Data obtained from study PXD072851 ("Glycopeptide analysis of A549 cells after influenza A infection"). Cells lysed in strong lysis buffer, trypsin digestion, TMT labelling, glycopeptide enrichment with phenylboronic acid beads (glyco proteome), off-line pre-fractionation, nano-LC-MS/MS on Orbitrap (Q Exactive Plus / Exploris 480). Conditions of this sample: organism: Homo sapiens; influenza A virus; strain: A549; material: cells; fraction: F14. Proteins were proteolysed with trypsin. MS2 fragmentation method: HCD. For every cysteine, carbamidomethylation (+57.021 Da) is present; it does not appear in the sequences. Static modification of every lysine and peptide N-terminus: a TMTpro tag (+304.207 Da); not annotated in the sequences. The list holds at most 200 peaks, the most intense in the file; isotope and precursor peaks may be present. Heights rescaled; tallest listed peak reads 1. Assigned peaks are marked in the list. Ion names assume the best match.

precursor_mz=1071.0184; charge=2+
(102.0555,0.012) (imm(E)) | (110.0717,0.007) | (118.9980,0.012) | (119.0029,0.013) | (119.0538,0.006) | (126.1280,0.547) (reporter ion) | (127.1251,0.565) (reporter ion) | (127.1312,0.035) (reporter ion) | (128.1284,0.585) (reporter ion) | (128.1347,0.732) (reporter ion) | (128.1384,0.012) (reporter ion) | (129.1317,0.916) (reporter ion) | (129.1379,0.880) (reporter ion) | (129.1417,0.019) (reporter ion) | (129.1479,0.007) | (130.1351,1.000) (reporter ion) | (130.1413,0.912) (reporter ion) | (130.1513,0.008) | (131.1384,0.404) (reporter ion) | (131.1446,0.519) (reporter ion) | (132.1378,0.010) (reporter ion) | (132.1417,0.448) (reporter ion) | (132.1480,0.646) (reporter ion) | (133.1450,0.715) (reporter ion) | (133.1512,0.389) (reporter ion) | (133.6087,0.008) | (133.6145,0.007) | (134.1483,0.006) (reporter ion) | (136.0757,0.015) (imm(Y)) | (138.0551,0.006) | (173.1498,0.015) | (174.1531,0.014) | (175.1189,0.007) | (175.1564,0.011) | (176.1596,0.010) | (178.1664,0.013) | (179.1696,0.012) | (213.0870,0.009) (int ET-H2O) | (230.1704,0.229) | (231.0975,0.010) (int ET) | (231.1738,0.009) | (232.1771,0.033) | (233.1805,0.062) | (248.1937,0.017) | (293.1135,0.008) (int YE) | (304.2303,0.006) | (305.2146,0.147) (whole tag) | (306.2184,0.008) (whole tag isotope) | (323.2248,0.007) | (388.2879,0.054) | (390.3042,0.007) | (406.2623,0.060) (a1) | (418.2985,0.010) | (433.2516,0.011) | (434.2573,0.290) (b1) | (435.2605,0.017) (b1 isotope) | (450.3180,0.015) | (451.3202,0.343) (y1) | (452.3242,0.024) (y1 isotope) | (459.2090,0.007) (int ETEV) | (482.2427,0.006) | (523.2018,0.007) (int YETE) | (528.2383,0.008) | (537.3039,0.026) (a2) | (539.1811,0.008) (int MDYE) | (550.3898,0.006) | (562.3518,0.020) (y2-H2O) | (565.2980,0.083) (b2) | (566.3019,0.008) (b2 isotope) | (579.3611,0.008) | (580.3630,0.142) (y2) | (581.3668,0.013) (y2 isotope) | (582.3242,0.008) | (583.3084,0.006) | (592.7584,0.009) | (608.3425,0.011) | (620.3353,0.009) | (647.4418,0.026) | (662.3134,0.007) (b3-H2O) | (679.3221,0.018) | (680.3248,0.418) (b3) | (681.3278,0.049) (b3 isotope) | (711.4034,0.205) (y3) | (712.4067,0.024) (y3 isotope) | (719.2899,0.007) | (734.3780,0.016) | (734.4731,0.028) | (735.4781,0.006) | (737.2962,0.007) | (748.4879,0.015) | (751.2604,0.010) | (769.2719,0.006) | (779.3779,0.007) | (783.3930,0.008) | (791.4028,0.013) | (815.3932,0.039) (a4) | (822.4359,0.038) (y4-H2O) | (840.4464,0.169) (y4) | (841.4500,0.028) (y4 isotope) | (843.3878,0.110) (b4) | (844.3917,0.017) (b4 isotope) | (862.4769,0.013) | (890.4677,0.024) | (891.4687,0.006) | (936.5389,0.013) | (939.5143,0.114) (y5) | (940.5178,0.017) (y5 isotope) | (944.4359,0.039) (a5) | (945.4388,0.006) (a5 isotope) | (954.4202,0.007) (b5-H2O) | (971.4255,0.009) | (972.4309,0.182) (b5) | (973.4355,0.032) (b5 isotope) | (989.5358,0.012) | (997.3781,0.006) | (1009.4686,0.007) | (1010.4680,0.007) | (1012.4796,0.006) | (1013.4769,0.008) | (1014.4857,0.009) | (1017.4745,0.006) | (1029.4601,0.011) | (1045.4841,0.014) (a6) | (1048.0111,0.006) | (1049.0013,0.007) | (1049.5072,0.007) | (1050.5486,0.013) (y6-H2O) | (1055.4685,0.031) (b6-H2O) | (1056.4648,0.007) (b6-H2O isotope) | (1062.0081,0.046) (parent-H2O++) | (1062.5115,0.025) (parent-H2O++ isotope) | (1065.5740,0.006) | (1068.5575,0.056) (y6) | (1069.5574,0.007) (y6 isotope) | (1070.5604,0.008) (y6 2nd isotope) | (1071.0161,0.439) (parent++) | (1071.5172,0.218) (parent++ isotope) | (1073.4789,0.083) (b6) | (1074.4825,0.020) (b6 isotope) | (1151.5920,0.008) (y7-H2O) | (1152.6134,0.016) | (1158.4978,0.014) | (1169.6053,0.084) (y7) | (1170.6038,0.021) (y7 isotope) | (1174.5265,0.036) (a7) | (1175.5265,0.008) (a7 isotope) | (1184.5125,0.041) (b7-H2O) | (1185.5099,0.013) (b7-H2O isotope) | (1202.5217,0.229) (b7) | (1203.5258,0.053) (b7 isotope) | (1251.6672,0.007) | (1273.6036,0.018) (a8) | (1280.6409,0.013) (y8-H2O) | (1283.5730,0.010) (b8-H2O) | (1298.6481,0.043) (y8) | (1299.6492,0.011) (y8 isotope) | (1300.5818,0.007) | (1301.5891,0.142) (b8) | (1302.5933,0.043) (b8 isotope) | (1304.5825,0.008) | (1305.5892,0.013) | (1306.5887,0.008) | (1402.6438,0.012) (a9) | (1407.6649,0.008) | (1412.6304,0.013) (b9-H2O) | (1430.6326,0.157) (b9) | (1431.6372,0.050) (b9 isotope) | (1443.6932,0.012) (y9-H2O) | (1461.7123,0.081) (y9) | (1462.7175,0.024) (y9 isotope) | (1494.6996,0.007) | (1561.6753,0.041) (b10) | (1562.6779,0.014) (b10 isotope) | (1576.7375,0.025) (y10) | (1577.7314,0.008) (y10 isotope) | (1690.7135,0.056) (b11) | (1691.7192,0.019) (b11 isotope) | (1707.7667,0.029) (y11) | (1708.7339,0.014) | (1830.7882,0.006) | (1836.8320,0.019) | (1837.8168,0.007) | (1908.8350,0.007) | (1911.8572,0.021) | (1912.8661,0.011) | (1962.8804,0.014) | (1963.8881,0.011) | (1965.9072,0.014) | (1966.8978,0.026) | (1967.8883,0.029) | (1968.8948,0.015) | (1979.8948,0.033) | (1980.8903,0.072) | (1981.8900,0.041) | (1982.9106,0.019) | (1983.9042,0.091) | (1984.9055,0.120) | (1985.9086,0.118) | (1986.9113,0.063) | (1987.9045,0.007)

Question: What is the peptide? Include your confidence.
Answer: {"EMDYETEVEMEK": 0.99}

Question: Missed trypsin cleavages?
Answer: No missed sites.

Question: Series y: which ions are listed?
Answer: y1, y2, y3, y4, y5, y6, y7, y8, y9, y10 and y11.

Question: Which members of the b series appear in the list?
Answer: b1, b2, b3, b4, b5, b6, b7, b8, b9, b10 and b11.

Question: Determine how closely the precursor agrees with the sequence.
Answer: m/z (calc) = 1071.0173; error = +1.0 ppm.